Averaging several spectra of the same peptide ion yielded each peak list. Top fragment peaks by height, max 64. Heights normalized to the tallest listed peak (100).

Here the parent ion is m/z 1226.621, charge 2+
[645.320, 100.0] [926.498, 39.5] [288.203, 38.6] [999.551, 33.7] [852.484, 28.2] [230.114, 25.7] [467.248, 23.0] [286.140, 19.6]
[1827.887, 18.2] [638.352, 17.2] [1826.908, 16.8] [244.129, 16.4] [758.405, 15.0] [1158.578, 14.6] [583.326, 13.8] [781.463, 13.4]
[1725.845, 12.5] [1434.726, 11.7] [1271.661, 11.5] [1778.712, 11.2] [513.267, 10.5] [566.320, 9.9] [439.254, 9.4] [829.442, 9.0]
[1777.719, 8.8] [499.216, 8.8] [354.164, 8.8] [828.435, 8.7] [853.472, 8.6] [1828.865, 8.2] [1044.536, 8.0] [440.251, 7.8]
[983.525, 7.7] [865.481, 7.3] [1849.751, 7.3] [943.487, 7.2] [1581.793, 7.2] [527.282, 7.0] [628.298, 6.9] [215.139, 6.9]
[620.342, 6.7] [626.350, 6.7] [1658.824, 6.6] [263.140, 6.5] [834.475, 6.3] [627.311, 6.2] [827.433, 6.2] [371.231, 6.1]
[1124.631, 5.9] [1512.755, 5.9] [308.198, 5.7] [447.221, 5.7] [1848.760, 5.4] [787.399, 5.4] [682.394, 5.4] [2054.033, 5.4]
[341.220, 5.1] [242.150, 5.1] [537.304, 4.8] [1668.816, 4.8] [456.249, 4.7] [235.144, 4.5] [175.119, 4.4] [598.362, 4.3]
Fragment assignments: 447.221 = y4 | 645.320 = y6 +PT | 758.405 = y7 +L | 829.442 = y8 +A | 943.487 = y9 +N | 1044.536 = y10 +T | 1158.578 = y11 +N | 1271.661 = y12 +L | 1434.726 = y13 +Y | 1581.793 = y14 +F | 1668.816 = y15 +S | 1725.845 = y16 +G | 1826.908 = y17 +T | 2054.033 = y20 +GGI | 286.140 = b3 +VAD | 456.249 = b5 +IG | 513.267 = b6 +G | 626.350 = b7 +I | 244.129 = y2-H2O | 627.311 = y6-H2O | 628.298 = y6-NH3 | 598.362 = a7 | 341.220 = int. IGGI | 499.216 = int. PTNAD | 1827.887 = y17 iso1 | 1828.865 = y17 iso2
Likeliest peptide: VADIGGITGSFYLNTNALPTNADK (prob. 0.99)
Modifications: none
Elemental formula: C108H170N28O37
Explained intensity: 44%
Stretches of unproven order: V1-D3, P19-T20, N21-K24

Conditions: This one is from Escherichia coli. Spectra were acquired by HCD fragmentation.